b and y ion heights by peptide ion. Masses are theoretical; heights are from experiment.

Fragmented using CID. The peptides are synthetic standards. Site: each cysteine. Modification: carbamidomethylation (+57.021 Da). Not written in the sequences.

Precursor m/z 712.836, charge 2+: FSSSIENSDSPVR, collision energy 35
235.108	4	b(2)+
274.187	1	y(2)+
322.140	1	b(3)+
330.669	2	y(6)++
371.240	24	y(3)+
387.691	1	y(7)++
409.172	3	b(4)+
452.212	3	y(8)++
458.272	34	y(4)+
508.754	2	y(9)++
522.256	12	b(5)+
552.270	2	y(10)++
573.299	18	y(5)+
595.786	22	y(11)++
639.302	6	y(12)++
651.298	5	b(6)+
660.331	23	y(6)+
765.341	4	b(7)+
774.374	41	y(7)+
852.373	4	b(8)+
903.417	100	y(8)+
967.400	14	b(9)+
1016.501	18	y(9)+
1054.432	8	b(10)+
1103.533	13	y(10)+
1151.485	1	b(11)+
1190.565	18	y(11)+
1250.554	7	b(12)+
1277.597	3	y(12)+

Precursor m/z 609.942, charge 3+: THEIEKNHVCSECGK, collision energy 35
204.134	2	y(2)+
239.114	28	b(2)+
241.124	1	b(4)++
364.165	7	y(3)+
368.156	15	b(3)+
420.173	2	y(7)++
481.241	9	b(4)+
488.702	7	y(8)++
493.208	1	y(4)+
495.244	5	b(8)++
544.778	22	b(9)++
545.724	7	y(9)++
580.240	11	y(5)+
610.283	1	b(5)+
624.793	1	b(10)++
668.309	2	b(11)++
674.293	12	y(11)++
730.835	45	y(12)++
732.830	13	b(12)++
738.378	2	b(6)+
740.270	41	y(6)+
795.356	100	y(13)++
812.846	4	b(13)++
839.339	17	y(7)+
841.357	10	b(14)++
852.421	1	b(7)+
976.398	4	y(8)+
989.480	1	b(8)+
1088.548	1	b(9)+
1090.440	4	y(9)+
1248.579	1	b(10)+
1347.578	1	y(11)+

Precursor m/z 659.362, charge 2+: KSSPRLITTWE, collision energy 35
216.134	2	b(2)+
303.166	3	b(3)+
334.140	26	y(2)+
335.206	4	b(6)++
400.219	1	b(4)+
435.187	6	y(3)+
442.272	4	b(8)++
492.795	8	b(9)++
508.282	1	y(8)++
536.235	9	y(4)+
556.320	5	b(5)+
585.835	100	b(10)++
595.314	16	y(10)++
669.404	3	b(6)+
762.403	4	y(6)+
782.488	36	b(7)+
883.536	11	b(8)+
918.504	1	y(7)+
984.584	29	b(9)+
1015.557	20	y(8)+
1102.589	22	y(9)+
1170.663	9	b(10)+
1189.621	72	y(10)+

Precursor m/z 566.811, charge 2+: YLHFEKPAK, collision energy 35
218.150	1	y(2)+
222.152	1	y(4)++
277.155	2	b(2)+
281.145	1	b(4)++
315.203	8	y(3)+
345.666	1	b(5)++
360.208	1	y(6)++
414.214	24	b(3)+
428.737	100	y(7)++
443.298	9	y(4)+
458.240	1	b(7)++
485.279	9	y(8)++
493.758	5	b(8)++
561.282	1	b(4)+
572.340	4	y(5)+
690.325	11	b(5)+
719.409	36	y(6)+
818.420	6	b(6)+
856.468	16	y(7)+
915.472	1	b(7)+
969.552	1	y(8)+
986.509	6	b(8)+

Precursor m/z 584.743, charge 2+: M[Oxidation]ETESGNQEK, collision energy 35
276.155	1	y(2)+
277.085	11	b(2)+
396.180	3	y(7)++
404.214	1	y(3)+
446.704	1	y(8)++
507.176	47	b(4)+
518.257	22	y(4)+
575.278	100	y(5)+
594.208	10	b(5)+
662.310	19	y(6)+
791.353	2	y(7)+
892.401	6	y(8)+
893.331	14	b(8)+
1022.373	8	b(9)+

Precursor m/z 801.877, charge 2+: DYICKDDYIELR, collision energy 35
279.098	14	b(2)+
288.203	24	y(2)+
392.182	11	b(3)+
417.246	13	y(3)+
455.684	1	b(7)++
462.227	1	y(7)++
526.275	6	y(8)++
530.330	10	y(4)+
537.216	1	b(8)++
552.212	6	b(4)+
593.758	1	b(9)++
606.290	63	y(9)++
658.279	1	b(10)++
662.832	45	y(10)++
680.307	4	b(5)+
693.393	46	y(5)+
714.821	1	b(11)++
744.364	100	y(11)++
795.334	8	b(6)+
808.420	19	y(6)+
910.361	22	b(7)+
923.447	74	y(7)+
1051.542	52	y(8)+
1073.424	4	b(8)+
1186.509	6	b(9)+
1211.573	57	y(9)+
1315.551	11	b(10)+
1324.657	5	y(10)+
1428.635	3	b(11)+

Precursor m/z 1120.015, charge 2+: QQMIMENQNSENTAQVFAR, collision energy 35
388.165	3	b(3)+
393.224	66	y(3)+
492.293	54	y(4)+
501.249	3	b(4)+
518.265	2	y(9)++
620.352	65	y(5)+
632.289	10	b(5)+
691.389	64	y(6)+
761.332	13	b(6)+
792.436	44	y(7)+
804.374	9	y(14)++
869.894	11	y(15)++
875.375	19	b(7)+
906.479	81	y(8)+
926.436	8	y(16)++
991.957	22	y(17)++
1003.434	13	b(8)+
1035.522	47	y(9)+
1122.554	1	y(10)+
1204.509	6	b(10)+
1236.597	100	y(11)+
1333.551	15	b(11)+
1364.655	42	y(12)+
1447.594	15	b(12)+
1478.698	98	y(13)+
1548.642	7	b(13)+
1607.741	67	y(14)+
1619.679	17	b(14)+
1738.781	63	y(15)+
1747.737	14	b(15)+
1846.806	31	b(16)+
1851.865	15	y(16)+
1982.906	11	y(17)+
1993.874	9	b(17)+

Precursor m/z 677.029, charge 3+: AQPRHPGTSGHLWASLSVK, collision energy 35
200.103	2	b(2)+
227.132	1	b(4)++
246.181	2	y(2)+
267.168	1	y(5)++
297.156	2	b(3)+
333.213	5	y(3)+
344.188	1	b(6)++
423.222	3	b(8)++
446.297	3	y(4)+
452.269	6	y(8)++
453.257	7	b(4)+
466.738	2	b(9)++
495.249	9	b(10)++
520.798	24	y(9)++
533.329	15	y(5)+
549.309	6	y(10)++
563.779	58	b(11)++
590.316	51	b(5)+
604.366	34	y(6)+
620.321	75	b(12)++
643.349	6	y(12)++
671.859	1	y(13)++
687.369	3	b(6)+
713.360	17	b(13)++
720.386	54	y(14)++
744.390	7	b(7)+
748.879	9	b(14)++
788.915	7	y(15)++
790.446	64	y(7)+
792.395	14	b(15)++
845.438	4	b(8)+
848.937	10	b(16)++
866.966	3	y(16)++
892.453	21	b(17)++
903.530	34	y(8)+
915.492	100	y(17)++
932.470	3	b(9)+
941.987	11	b(18)++
979.521	3	y(18)++
989.491	8	b(10)+
1040.589	8	y(9)+
1097.610	5	y(10)+
1126.550	3	b(11)+
1184.642	5	y(11)+
1239.634	1	b(12)+
1285.690	2	y(12)+
1342.711	1	y(13)+
1439.764	1	y(14)+
1576.823	1	y(15)+